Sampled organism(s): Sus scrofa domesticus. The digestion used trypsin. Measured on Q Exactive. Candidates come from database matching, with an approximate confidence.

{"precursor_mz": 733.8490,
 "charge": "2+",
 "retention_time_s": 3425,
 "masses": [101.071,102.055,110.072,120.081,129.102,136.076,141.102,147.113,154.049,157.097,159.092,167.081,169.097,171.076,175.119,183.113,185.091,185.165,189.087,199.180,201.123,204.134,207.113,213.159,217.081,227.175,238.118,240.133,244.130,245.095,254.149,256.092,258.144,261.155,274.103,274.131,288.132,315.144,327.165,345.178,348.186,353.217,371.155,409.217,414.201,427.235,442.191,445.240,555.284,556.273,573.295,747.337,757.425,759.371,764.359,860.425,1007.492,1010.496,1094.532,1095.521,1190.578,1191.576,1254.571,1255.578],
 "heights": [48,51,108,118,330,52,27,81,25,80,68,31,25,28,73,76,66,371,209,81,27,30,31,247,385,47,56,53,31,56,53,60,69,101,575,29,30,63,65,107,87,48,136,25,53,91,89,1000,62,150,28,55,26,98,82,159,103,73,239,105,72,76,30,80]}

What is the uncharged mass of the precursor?
Applying (m/z − 1.00728) × 2 yields 1465.683 Da.

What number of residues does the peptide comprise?
Number of residues: 14.

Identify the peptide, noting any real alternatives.
SEGVSFTWQPSGGK
Posterior probability: 99%

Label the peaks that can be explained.
* 147.113 = y1
* 204.134 = y2
* 261.155 = y3
* 348.186 = y4
* 445.240 = y5
* 573.295 = y6
* 759.371 = y7
* 860.425 = y8
* 1007.492 = y9
* 1094.532 = y10
* 217.081 = b2
* 274.103 = b3
* 129.102 = y1-18
* 244.130 = y3-17
* 555.284 = y6-18
* 556.273 = y6-17
* 256.092 = b3-18
* 442.191 = b5-18
* 189.087 = a2
* 157.097 = GV internal
* 167.081 = PS-18 internal
* 185.091 = PS internal
* 288.132 = TW internal
* 315.144 = WQ internal
* 101.071 = imm Q
* 102.055 = imm E
* 120.081 = imm F
* 159.092 = imm W

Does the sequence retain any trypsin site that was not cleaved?
None were missed.

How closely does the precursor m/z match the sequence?
A theoretical m/z of 733.8492 puts the error at -0.2 ppm.